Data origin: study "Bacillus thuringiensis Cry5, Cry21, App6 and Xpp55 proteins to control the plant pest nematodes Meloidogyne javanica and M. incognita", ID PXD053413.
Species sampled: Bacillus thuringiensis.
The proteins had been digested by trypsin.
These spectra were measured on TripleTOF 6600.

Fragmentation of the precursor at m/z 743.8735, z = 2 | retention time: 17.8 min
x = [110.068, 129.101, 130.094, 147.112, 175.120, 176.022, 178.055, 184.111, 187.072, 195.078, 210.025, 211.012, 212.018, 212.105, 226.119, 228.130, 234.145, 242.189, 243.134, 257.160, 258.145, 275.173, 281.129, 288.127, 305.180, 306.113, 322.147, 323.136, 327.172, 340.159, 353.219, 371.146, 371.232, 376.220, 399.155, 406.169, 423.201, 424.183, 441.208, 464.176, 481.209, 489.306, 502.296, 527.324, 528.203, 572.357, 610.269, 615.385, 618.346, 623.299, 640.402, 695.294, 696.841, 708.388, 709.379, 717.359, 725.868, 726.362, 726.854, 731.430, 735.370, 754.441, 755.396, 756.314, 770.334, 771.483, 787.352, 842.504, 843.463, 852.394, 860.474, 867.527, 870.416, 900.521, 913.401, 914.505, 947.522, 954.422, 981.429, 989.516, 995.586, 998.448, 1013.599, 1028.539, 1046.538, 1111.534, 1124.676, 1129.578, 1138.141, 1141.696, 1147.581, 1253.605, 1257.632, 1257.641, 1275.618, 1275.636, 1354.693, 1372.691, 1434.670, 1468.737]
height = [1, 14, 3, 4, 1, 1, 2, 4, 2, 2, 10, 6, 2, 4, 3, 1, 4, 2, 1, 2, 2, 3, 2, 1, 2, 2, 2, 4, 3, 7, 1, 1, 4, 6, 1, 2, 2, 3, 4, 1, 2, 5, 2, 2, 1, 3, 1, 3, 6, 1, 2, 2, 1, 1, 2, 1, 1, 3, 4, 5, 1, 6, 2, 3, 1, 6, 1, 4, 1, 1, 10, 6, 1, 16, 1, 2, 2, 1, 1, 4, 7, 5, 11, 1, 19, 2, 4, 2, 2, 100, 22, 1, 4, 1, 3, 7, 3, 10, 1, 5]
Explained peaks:
147.112 → y1 +K
234.145 → y2 +S
305.180 → y3 +A
376.220 → y4 +A
489.306 → y5 +I
618.346 → y6 +E
731.430 → y7 +I
860.474 → y8 +E
989.516 → y9 +E
1046.538 → y10 +G
1147.581 → y11 +T
1275.636 → y12 +Q
1372.691 → y13 +P
212.105 → b2 +NP
340.159 → b3 +Q
441.208 → b4 +T
756.314 → b7 +GEE
998.448 → b9 +IE
1111.534 → b10 +I
1253.605 → b12 +AA
129.101 → y1-H2O
1028.539 → y10-H2O
1129.578 → y11-H2O
1257.632 → y12-H2O
1354.693 → y13-H2O
195.078 → b2-NH3
322.147 → b3-H2O
323.136 → b3-NH3
423.201 → b4-H2O
424.183 → b4-NH3
481.209 → b5-NH3
981.429 → b9-NH3
184.111 → a2
735.370 → prec-NH3++
What it could be:
- NPQTGEEIEIAASK (99%)
Explained intensity: 38%
Cleavages seen: 13 of 13
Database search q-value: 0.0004
Precursor neutral mass: 1485.732 Da